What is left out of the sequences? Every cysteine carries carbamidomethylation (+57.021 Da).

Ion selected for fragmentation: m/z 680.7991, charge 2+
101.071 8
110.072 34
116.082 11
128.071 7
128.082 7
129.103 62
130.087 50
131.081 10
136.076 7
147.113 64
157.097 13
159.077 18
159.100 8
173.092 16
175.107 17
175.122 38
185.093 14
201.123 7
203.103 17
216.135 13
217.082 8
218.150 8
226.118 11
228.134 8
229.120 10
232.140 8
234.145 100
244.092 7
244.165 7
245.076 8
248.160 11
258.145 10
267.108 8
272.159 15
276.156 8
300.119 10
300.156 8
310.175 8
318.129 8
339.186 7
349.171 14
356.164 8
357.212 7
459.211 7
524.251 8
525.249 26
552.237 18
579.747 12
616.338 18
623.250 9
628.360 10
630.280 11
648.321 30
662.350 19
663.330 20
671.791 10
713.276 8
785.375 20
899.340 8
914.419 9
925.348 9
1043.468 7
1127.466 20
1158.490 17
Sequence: TTDEEHGELDSK
ID confidence: 0.99
Modified residues: none
Molecular formula: C54H85N15O26
Calculated monoisotopic mass: 1359.5790 Da
Explained intensity: 60%
Backbone bonds with an ion: 10 of 11
Protein match: U3 small nucleolar RNA-associated protein 18 homolog (B0280.9, P42000)
Precursor neutral mass: 1359.584 Da
Fragment ions:
101.071 8 unknown
110.072 34 imm(H)
116.082 11 unknown
128.071 7 unknown
128.082 7 unknown
129.103 62 y1-H2O
130.087 50 y1-NH3
131.081 10 unknown
136.076 7 unknown
147.113 64 y1
157.097 13 unknown
159.077 18 unknown
159.100 8 unknown
173.092 16 unknown
175.107 17 a2
175.122 38 unknown
185.093 14 b2-H2O
201.123 7 int LD-CO
203.103 17 b2
216.135 13 y2-H2O
217.082 8 int TD
218.150 8 unknown
226.118 11 unknown
228.134 8 unknown
229.120 10 int LD
232.140 8 unknown
234.145 100 y2
244.092 7 unknown
244.165 7 unknown
245.076 8 int DE
248.160 11 unknown
258.145 10 unknown
267.108 8 int EH
272.159 15 unknown
276.156 8 unknown
300.119 10 b3-H2O
300.156 8 int GEL
310.175 8 unknown
318.129 8 b3
339.186 7 unknown
349.171 14 y3
356.164 8 unknown
357.212 7 unknown
459.211 7 unknown
524.251 8 unknown
525.249 26 unknown
552.237 18 unknown
579.747 12 y10(2+)
616.338 18 unknown
623.250 9 unknown
628.360 10 unknown
630.280 11 y11(2+)
648.321 30 y6
662.350 19 unknown
663.330 20 unknown
671.791 10 precursor-H2O(2+)
713.276 8 b6
785.375 20 y7
899.340 8 b8
914.419 9 y8
925.348 9 unknown
1043.468 7 y9
1127.466 20 b10
1158.490 17 y10

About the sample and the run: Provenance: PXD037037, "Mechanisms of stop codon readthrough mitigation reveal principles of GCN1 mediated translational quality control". Species in the dataset: Caenorhabditis elegans and Homo sapiens. Proteolytic enzyme: trypsin. The instrument in this experiment was Q Exactive HF; ions were fragmented by HCD.